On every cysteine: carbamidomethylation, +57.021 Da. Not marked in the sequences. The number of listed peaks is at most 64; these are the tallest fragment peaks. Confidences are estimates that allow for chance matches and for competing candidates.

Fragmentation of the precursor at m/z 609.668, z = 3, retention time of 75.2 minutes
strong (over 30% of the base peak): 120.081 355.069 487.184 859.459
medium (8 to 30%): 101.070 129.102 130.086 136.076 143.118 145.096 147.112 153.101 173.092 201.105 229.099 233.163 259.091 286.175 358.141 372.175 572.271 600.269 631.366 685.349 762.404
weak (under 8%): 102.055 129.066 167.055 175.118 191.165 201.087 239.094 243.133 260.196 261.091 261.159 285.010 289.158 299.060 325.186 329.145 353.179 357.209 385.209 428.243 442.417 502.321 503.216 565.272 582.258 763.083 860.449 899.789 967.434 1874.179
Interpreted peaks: y1 (147.112); y2 (260.196); y4 (502.321); y5 (631.366); y6 (762.404); y7 (859.459); b2 (173.092); b3 (286.175); b4 (357.209); b5 (428.243); b7 (685.349); y1-H2O (129.102); y1-NH3 (130.086); a2 (145.096); internal-AEQ (329.145); internal-PME (358.141); internal-EEL (372.175); internal-LAAE (385.209); internal-PMEE (487.184); internal-MEEL (503.216); internal-PMEEL (600.269); imm(Q) (101.070); imm(E) (102.055)
Best match: TALAAEQLGIPMEELLK
Reliability: confident, 99%
Other contenders: none
Mods: none; Theoretical neutral mass: 1825.9859 Da; Backbone bonds with an ion: 11 of 16; Observed mass: 1825.982 Da

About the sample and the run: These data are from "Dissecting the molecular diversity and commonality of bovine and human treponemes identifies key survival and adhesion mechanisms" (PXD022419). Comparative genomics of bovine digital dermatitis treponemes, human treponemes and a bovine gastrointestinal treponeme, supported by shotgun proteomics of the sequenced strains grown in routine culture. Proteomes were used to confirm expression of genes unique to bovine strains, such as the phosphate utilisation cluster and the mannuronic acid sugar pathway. Experimental condition: material: cell pellet. The protein sample was treated with trypsin for digestion. Note that the instrument was Q Exactive.